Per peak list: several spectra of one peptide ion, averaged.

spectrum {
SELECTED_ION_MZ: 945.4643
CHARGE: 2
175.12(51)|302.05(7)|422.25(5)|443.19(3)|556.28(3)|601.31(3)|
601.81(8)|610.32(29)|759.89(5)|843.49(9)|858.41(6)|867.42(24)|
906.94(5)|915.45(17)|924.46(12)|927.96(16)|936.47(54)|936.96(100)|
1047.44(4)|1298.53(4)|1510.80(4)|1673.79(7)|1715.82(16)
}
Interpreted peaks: y1 +R at 175.12 | y6 at 843.49 | y9++ +FND at 610.32 | y12++ +AID at 759.89 | b5 at 443.19 | b6 +I at 556.28 | b10 at 1047.44 | b15 at 1715.82 | b15++ at 858.41 | y9-H2O++ at 601.31 | y9-NH3++ at 601.81 | prec-H2O++ at 936.47 | prec-NH3++ at 936.96
Best hit: GANEAIDFNDELRNRR (confidence 90%)
Mods: none; Chemical formula: C77H124N28O28; Theoretical neutral mass: 1888.9140 Da; Bonds covered: 6 of 15; Source protein: Lysine--tRNA ligase, heat inducible (lysU, P0A8N5); Organism: Escherichia coli

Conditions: Source organism: Escherichia coli. Fragmentation by HCD.